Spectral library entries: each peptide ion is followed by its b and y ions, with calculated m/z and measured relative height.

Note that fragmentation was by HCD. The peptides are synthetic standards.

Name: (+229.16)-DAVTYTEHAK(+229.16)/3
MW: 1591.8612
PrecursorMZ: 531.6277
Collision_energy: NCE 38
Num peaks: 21
292.690 569 y3++
345.197 80 b1+
357.211 40 y4++
376.276 509 y1+
407.735 60 y5++
416.234 170 b2+
447.313 999 y2+
489.266 20 y6++
515.303 350 b3+
539.790 20 y7++
573.785 80 b8++
584.372 360 y3+
609.304 20 b9++
616.350 470 b4+
713.414 120 y4+
779.414 200 b5+
814.462 70 y5+
880.461 160 b6+
977.525 20 y6+
1009.504 210 b7+
1078.573 20 y7+

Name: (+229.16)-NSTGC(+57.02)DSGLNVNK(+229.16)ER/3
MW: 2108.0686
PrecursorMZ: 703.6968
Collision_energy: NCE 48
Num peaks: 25
175.119 999 y1+
304.162 160 y2+
331.213 30 y3++
344.213 769 b1+
388.235 40 y4++
431.245 470 b2+
437.769 60 y5++
494.790 30 y6++
532.293 420 b3+
551.333 30 y7++
589.314 370 b4+
623.359 100 y9++
661.419 50 y3+
749.345 120 b5+
775.462 70 y4+
864.372 350 b6+
874.531 50 y5+
951.404 110 b7+
988.574 70 y6+
1008.425 220 b8+
1121.509 30 b9+
1158.679 40 y8+
1235.552 30 b10+
1245.711 60 y9+
1360.738 10 y10+

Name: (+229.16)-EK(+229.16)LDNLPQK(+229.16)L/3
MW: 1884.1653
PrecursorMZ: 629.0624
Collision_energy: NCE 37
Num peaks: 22
357.739 160 y4++
358.739 60 b2++
359.213 50 b1+
415.281 50 b3++
472.794 999 b4++
489.360 170 y2+
529.816 739 b5++
585.358 100 y8++
586.358 430 b6++
617.418 110 y3+
634.884 30 b7++
698.914 40 b8++
714.471 729 y4+
716.471 40 b2+
763.987 30 y9++
827.555 40 y5+
829.555 20 b3+
941.598 100 y6+
944.582 40 b4+
1056.625 20 y7+
1058.625 80 b5+
1171.709 50 b6+

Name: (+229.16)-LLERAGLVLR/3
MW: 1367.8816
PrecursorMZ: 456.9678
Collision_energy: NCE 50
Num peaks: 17
175.119 999 y1+
288.203 150 y2+
343.254 869 b1+
371.245 130 b4++
387.271 110 y3+
392.761 60 y7++
406.763 30 b5++
435.274 160 b6++
456.338 400 b2+
491.816 20 b7++
500.355 40 y4+
513.825 20 y9++
541.350 20 b8++
557.377 240 y5+
585.381 210 b3+
628.414 190 y6+
869.541 30 b6+

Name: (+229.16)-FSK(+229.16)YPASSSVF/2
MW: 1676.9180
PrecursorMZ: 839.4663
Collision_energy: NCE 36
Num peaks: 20
166.086 100 y1+
265.155 60 y2+
377.239 190 b1+
464.271 90 b2+
541.326 80 b5++
576.845 539 b6++
620.361 609 b7++
663.877 829 b8++
694.341 70 y7+
707.393 999 b9++
756.927 230 b10++
821.529 220 b3+
857.404 30 y8+
984.592 240 b4+
1152.682 50 b6+
1214.662 30 y9+
1239.714 60 b7+
1301.694 60 y10+
1326.746 30 b8+
1413.778 20 b9+